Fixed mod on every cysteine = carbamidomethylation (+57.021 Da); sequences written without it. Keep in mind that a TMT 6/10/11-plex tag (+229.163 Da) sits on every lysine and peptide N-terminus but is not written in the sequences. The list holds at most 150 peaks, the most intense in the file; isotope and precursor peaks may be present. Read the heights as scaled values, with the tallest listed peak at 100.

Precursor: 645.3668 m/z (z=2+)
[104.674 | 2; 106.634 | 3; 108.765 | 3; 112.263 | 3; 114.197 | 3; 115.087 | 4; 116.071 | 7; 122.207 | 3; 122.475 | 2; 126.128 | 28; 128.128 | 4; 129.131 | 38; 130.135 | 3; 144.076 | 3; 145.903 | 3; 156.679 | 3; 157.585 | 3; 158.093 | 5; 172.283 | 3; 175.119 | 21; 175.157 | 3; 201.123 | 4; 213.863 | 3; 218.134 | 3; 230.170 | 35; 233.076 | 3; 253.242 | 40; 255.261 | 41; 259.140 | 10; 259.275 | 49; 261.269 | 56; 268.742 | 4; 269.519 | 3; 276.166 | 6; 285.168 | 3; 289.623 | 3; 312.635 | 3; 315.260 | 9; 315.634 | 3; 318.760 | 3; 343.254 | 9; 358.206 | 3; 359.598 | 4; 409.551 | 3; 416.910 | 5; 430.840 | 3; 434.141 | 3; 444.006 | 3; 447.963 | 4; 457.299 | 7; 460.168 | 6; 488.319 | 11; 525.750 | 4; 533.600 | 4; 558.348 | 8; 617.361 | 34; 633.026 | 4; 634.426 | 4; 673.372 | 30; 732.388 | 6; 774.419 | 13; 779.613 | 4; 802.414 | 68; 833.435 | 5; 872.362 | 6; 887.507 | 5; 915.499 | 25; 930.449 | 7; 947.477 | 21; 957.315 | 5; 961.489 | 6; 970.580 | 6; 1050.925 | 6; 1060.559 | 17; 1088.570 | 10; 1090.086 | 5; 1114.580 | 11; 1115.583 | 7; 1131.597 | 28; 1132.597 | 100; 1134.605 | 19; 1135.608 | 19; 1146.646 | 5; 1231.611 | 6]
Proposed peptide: LNTDEIVTR, 99%
PTMs: only the fixed ones; Elemental formula: C52[13C]4H97N14[15N]O19; Precursor mass error: +0.1 ppm; Share of listed intensity explained: 42%; Bonds covered: 8 of 8; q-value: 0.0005; Protein's organism: Mytilus galloprovincialis
Annotation: 126.128 reporter ion, 128.128 reporter ion, 129.131 reporter ion, 130.135 reporter ion, 158.093 y1-NH3, 175.119 y1, 230.170 cleaved tag, 259.140 y2-NH3, 276.166 y2, 315.260 a1, 343.254 b1, 358.206 y3-NH3, 457.299 b2, 460.168 internal-NTDE, 488.319 y4, 558.348 b3, 617.361 y5, 673.372 b4, 732.388 y6, 774.419 a5, 802.414 b5, 833.435 y7, 887.507 a6, 915.499 b6, 930.449 y8-NH3, 947.477 y8

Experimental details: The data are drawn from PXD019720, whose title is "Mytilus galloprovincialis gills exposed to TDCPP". The sample analysed here came from Mytilus galloprovincialis. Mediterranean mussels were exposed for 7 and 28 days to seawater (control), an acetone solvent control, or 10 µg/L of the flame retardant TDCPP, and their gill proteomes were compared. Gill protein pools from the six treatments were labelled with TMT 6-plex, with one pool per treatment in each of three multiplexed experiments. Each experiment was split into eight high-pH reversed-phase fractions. Sample conditions: run type: fraction series; material: gills; mixed conditions: control, solvent control (acetone) and TDCPP 10 µg/L at 7 and 28 days; extract: high pH reversed-phase peptide fraction; fraction: fraction 3. The proteins had been digested by trypsin. The data come from LTQ Orbitrap Elite.